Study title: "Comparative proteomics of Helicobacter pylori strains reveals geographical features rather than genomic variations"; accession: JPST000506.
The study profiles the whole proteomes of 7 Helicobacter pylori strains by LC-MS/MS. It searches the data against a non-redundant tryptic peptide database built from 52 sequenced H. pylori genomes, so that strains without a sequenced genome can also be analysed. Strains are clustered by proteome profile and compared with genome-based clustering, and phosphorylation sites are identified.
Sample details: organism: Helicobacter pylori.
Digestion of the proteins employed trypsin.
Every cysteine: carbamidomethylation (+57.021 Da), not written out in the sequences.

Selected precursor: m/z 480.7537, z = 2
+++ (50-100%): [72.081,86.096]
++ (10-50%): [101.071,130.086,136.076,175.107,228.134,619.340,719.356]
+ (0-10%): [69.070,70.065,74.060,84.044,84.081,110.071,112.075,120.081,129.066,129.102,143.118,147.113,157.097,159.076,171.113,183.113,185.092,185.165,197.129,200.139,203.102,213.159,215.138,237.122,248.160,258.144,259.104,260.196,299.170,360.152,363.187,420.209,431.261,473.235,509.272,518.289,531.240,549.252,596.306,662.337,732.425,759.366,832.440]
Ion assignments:
- y1 +K, 147.113
- y3 +SE, 363.187
- y4 +G, 420.209
- y5 +E, 549.252
- y6 +L, 662.337
- y7 +G, 719.356
- y8 +I, 832.440
- b2 +GA, 129.066
- b4 +IG, 299.170
- y1-H2O, 129.102
- y1-NH3, 130.086
- y2-H2O, 258.144
- y5-H2O, 531.240
- a2, 101.071
- internal-IG-CO, 143.118
- internal-IG, 171.113
- imm. E-H2O, 84.044
- imm. K-NH3, 84.081
- imm. L/I, 86.096
Suggested sequence: GAIGLEGSEK, probability 0.99
PTMs: none | Molecular formula: C40H69N11O16 | Measured neutral mass: 959.493 Da | Order not shown by the fragments: G1-A2, S8-E9